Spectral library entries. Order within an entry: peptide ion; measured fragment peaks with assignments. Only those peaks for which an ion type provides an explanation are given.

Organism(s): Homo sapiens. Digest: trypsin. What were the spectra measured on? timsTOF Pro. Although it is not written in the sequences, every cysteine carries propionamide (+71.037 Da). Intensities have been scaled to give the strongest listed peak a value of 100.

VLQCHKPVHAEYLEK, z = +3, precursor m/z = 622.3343
276.154 2 y2
303.112 2 internal QC
312.114 4 internal CH
389.244 2 y3
440.173 3 internal QCH
445.228 2 y7²⁺
543.278 5 y9²⁺
552.305 2 y4
557.306 4 b9²⁺
657.344 4 b11²⁺
675.868 4 y11²⁺
681.345 8 y5
697.334 2 internal PVHAEY
752.386 10 y6
762.888 9 y12²⁺
763.390 15 b6-NH3
780.414 4 b6
889.447 7 y7
976.548 3 b8
1085.562 15 y9
1213.655 7 y10
1589.834 4 b13
1634.791 10 y13-H2O
1652.818 16 y13
1718.867 8 b14
1765.906 31 y14
1864.979 100 prec
Confidence: almost certain